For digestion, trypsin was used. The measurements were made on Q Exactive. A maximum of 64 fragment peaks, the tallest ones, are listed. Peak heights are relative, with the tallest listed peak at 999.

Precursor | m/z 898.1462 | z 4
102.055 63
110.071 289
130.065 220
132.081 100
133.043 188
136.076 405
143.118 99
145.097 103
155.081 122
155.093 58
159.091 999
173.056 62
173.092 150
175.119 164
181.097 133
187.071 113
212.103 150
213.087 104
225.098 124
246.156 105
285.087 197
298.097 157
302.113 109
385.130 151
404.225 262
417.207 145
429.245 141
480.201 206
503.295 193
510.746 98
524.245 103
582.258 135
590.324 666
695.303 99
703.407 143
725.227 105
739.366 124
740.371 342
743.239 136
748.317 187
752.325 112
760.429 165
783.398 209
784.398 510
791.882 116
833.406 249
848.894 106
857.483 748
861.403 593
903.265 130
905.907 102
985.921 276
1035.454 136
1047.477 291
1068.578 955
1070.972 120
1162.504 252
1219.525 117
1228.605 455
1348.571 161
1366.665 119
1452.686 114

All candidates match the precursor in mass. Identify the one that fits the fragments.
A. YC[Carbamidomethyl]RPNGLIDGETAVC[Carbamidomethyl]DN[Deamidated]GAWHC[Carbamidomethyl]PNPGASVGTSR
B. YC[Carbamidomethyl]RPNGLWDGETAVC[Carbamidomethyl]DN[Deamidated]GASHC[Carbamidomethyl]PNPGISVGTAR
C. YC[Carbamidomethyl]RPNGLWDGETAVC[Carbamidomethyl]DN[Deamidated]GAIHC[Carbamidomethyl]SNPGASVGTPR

The answer is YC[Carbamidomethyl]RPNGLWDGETAVC[Carbamidomethyl]DN[Deamidated]GASHC[Carbamidomethyl]PNPGISVGTAR, option B. b and y ion matches: 4 for A, 24 for B and 14 for C.

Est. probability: 0.90
Identified fragments: 159.091 W immonium | 1068.578 y11 | 857.483 y9 | 590.324 y6 | 861.403 b7 | 1228.605 y12 | 136.076 Y immonium | 1047.477 b8 | 110.071 H immonium | 985.921 y19++ | 404.225 y4 | 1162.504 b9 | 833.406 a7 | 480.201 b3 | 503.295 y5 | 133.043 C(cam) immonium | 748.317 b6 | 760.429 y8 | 175.119 y1 | 1348.571 b11 | 298.097 internal-HC[Carbamidomethyl] | 385.130 internal-SHC[Carbamidomethyl] | 173.092 internal-TA | 212.103 internal-PN | 703.407 y7 | 429.245 y9++ | 1035.454 y20++ | 225.098 internal-SH | 155.081 internal-PG | 1070.972 y21++ | 1219.525 b10 | 1452.686 y14 | 187.071 internal-GE | 752.325 b13-NH3++ | 302.113 internal-WD | 246.156 y2 | 524.245 b8++ | 145.097 internal-TA-CO | 905.907 y18++ | 102.055 E immonium | 173.056 internal-DG